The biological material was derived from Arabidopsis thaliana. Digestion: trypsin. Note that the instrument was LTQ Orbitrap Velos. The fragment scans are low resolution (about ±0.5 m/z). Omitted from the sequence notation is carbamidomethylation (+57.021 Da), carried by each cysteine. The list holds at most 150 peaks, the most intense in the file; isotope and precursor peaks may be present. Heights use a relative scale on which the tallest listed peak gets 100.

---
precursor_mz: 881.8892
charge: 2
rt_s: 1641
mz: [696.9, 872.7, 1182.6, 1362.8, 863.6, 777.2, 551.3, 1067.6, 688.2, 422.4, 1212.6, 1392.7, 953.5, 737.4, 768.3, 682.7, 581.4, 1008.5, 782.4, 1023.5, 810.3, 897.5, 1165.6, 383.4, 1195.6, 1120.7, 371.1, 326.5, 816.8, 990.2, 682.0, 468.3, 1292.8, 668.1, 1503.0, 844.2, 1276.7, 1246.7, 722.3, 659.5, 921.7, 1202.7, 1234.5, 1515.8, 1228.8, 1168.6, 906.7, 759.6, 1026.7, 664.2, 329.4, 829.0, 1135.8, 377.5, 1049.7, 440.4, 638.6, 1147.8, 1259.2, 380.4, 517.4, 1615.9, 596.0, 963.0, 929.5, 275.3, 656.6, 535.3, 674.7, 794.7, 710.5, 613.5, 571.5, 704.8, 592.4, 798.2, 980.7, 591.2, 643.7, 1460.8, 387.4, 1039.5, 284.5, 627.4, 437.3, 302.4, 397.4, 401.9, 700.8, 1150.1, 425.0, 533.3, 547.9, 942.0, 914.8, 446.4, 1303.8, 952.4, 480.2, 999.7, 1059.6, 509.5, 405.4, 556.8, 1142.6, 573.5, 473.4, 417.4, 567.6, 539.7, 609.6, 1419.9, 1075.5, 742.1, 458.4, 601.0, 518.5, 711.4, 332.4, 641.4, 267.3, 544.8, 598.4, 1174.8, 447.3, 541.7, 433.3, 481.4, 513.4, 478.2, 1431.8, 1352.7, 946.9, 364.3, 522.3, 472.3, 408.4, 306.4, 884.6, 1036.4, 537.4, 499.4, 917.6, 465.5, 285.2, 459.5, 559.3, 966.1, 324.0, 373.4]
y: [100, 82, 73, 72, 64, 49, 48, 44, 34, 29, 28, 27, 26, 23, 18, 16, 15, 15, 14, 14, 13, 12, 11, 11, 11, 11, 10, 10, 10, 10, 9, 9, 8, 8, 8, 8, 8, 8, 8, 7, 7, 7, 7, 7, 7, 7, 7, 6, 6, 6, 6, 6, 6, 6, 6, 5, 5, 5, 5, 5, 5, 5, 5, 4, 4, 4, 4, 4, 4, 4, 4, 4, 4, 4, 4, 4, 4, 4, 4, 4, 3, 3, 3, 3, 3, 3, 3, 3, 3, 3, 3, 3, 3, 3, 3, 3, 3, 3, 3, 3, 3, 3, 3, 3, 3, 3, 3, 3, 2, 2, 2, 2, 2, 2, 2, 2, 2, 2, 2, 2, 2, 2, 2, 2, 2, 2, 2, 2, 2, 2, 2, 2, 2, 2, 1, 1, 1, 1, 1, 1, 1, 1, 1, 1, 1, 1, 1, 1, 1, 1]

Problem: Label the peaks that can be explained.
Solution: y2 +QK = 275.3, y3 +F = 422.4, y4 +E = 551.3, y5 +W = 737.4, y7 +SE = 953.5, y8 +N = 1067.6, y9 +D = 1182.6, y11 +PL = 1392.7, y11^2+ = 696.9, y12^2+ +C = 777.2, b3 +[-17.0265]-QVC = 371.1, b4 +P = 468.3, b5 +L = 581.4, b8 +DNS = 897.5, b10 +EW = 1212.6, y3-NH3 = 405.4, y4-H2O = 533.3, y9-NH3 = 1165.6, b9-H2O = 1008.5, b10-NH3 = 1195.6, a4 = 440.4, a7 = 782.4, precursor-H2O^2+ = 872.7

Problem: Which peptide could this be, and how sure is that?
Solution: [-17.0265]-QVCPLDNSEWEFQK - high, 99%

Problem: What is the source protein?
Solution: RING-box protein 1a (RBX1A, Q940X7), residues 102 to 115 (not unique: other genes encoding it, 2).